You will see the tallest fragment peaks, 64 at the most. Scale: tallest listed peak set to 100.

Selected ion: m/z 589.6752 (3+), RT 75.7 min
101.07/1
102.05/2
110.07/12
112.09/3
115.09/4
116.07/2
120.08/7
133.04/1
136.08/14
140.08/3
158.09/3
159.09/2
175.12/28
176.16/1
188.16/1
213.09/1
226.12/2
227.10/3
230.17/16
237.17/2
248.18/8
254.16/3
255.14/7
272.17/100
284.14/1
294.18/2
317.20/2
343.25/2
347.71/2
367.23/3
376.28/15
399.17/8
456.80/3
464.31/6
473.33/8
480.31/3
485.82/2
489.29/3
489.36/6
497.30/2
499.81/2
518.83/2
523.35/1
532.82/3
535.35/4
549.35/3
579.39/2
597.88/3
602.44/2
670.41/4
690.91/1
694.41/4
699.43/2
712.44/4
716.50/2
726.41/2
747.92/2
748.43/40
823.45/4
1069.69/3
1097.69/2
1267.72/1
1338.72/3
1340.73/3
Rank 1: (tmt)-SLTRPLTVPWDPR
Certainty: 99%
Competing matches: -
Mods: a TMT 6/10/11-plex tag on the N-terminus; Theoretical neutral mass: 1766.0042 Da; Precursor mass error: -0.2 ppm; Intensity explained: 59%; Bonds covered: 7 of 12
Assigned peaks:
- y2, 272.17
- b11^2, 748.43
- y1, 175.12
- intact tag, 230.17
- internal PWD, 399.17
- y2-NH3, 255.14
- b4-NH3, 670.41
- y2-H2O, 254.16
- b8^2, 549.35
- a8, 1069.69
- y1-NH3, 158.09
- imm R-NH3, 112.09
- b9^2, 597.88
- b7^2, 499.81
- b1, 317.20
- b8, 1097.69
- imm W, 159.09
- internal PW, 284.14
- b10^2, 690.91
- internal DP, 213.09

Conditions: The sample under study is from Bos taurus. The study asked whether the serum proteome of dairy cows reveals biomarkers of retained placenta. Serum collected 12-24 h after calving from 9 cows with retained placenta and 6 with physiologic puerperium was compared by TMT-labelled LC-MS/MS, with each run holding five samples plus a pooled internal standard. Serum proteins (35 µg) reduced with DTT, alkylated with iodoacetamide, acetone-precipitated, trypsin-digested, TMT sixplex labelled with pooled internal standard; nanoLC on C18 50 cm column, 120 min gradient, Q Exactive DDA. Recorded for this sample: material: serum; time: 12-24 h after calving; mixed groups: retained placenta and physiologic puerperium samples plus pooled internal standard. Proteins were subjected to digestion with trypsin. Analysis was carried out on Q Exactive.